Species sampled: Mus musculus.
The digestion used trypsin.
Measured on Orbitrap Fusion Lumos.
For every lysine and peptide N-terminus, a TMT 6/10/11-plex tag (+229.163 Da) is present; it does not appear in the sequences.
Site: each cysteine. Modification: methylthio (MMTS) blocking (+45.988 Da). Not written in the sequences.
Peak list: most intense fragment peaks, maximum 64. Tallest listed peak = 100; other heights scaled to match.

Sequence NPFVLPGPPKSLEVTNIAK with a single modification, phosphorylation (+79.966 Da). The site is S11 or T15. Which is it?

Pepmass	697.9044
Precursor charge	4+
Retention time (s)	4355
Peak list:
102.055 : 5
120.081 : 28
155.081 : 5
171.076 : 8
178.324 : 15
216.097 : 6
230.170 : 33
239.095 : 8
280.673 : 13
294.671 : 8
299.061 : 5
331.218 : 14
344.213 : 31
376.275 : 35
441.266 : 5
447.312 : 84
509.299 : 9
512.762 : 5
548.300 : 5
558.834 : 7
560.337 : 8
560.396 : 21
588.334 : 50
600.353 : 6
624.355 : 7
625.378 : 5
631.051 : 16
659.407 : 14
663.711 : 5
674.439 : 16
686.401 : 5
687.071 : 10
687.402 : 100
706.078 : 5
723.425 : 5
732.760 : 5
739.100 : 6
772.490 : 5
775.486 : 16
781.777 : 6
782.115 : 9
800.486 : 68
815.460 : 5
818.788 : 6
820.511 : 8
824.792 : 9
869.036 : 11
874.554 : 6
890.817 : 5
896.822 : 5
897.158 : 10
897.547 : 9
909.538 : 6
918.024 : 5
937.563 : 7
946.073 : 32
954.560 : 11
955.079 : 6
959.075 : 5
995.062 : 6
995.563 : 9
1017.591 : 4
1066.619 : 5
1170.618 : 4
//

Answer: S11 (NPFVLPGPPKS(+79.97)LEVTNIAK). Modification at S11 explains y5 at 775.486 and y6 at 874.554; modification at T15 does not.

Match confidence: almost certain
Peak annotations: 102.055 immonium E | 120.081 immonium F | 155.081 internal-PG | 216.097 internal-TN | 230.170 whole tag | 344.213 b1 | 376.275 y1 | 441.266 b2 | 447.312 y2 | 560.337 a3 | 560.396 y3 | 588.334 b3 | 659.407 a4 | 663.711 y14³⁺ | 674.439 y4 | 687.402 b4 | 772.490 a5 | 775.486 y5 | 800.486 b5 | 820.511 y11-H3PO4²⁺ | 869.036 y12-H3PO4²⁺ | 874.554 y6 | 897.547 b6 | 918.024 y12²⁺ | 946.073 y14-H3PO4²⁺ | 954.560 b7 | 995.062 y14²⁺ | 995.563 y14²⁺ 13C